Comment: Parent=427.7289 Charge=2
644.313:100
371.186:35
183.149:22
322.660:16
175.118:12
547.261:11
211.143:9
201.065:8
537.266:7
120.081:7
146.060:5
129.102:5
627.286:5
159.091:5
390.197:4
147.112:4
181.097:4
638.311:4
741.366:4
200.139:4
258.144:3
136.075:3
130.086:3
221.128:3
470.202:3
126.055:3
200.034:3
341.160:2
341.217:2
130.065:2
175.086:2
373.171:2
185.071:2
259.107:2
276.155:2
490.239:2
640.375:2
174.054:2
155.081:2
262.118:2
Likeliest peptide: LPPGWER
How sure: 99%
Modified residues: none
Chemical formula: C40H59N11O10
Theoretical neutral mass: 853.4446 Da
Precursor mass error: -1.6 ppm
Explained intensity: 72%
Neutral mass: 853.443 Da
Annotation: y5+ = 644.313, y6++ = 371.186, a2+ = 183.149, y5++ = 322.660, y1+ = 175.118, y4+ = 547.261, b2+ = 211.143, y5-NH3+ = 627.286, imm W = 159.091, y6+ = 741.366, int. PGWE = 470.202, int. PGW = 341.160, y3+ = 490.239, int. PG = 155.081

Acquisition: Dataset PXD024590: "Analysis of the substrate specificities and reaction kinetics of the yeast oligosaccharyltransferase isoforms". The sample analysed here came from Saccharomyces cerevisiae. Conditions of this sample: strain: BY4742 derivative; material: purified oligosaccharyltransferase complex; genotype: OST3 complex only (ost6 deletion, OST3 overexpression, OST4-1D4 tag); extract: tryptic peptides, EndoH deglycosylated. The proteins underwent trypsin digestion. For these measurements the instrument was Q Exactive and fragmentation was done by HCD.